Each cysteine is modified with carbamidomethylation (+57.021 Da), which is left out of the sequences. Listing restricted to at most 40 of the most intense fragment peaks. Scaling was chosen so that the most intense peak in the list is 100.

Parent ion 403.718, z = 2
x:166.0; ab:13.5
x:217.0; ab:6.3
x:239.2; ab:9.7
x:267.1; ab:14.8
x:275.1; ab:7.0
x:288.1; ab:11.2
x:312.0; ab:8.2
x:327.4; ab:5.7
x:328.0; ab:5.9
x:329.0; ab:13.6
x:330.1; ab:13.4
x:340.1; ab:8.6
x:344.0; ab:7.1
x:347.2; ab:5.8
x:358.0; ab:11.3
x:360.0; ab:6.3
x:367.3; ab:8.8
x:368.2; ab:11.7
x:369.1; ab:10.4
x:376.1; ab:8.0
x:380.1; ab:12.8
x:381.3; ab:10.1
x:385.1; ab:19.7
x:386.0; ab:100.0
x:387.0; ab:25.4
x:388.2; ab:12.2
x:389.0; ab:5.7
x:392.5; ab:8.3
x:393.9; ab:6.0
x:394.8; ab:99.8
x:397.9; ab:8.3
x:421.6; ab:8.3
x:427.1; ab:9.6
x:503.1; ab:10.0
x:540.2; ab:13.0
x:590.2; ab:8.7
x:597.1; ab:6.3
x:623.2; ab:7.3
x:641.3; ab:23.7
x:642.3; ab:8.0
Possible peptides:
1. DTPILTF: probable, 90%
Chemical formula: C38H59N7O12
Calculated monoisotopic mass: 805.4222 Da
Matched intensity: 37%
Source protein: Peptide chain release factor 3 (prfC, P0A7I6)
Position in protein: 134-140
Species: Escherichia coli
Specificity: one end was not made by the enzyme
Stretches of unproven order: D1-T2, P3-I4
What each peak is: prec-H2O++ = 394.8 | b6 = 641.3 | y2 = 267.1 | y1 = 166.0 | b5 = 540.2 | y3 = 380.1 | b4 = 427.1 | y5 = 590.2 | b6 M+1 = 642.3 | b6-H2O = 623.2 | b2 = 217.0

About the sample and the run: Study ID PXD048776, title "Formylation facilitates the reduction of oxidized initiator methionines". Species of origin: Escherichia coli. The sample: method: C18 nanoLC, Orbitrap Fusion Lumos, positive mode, DDA CID. The proteins had been digested by trypsin. Fragmentation was carried out by CID. Fragment tolerance: 0.5 m/z.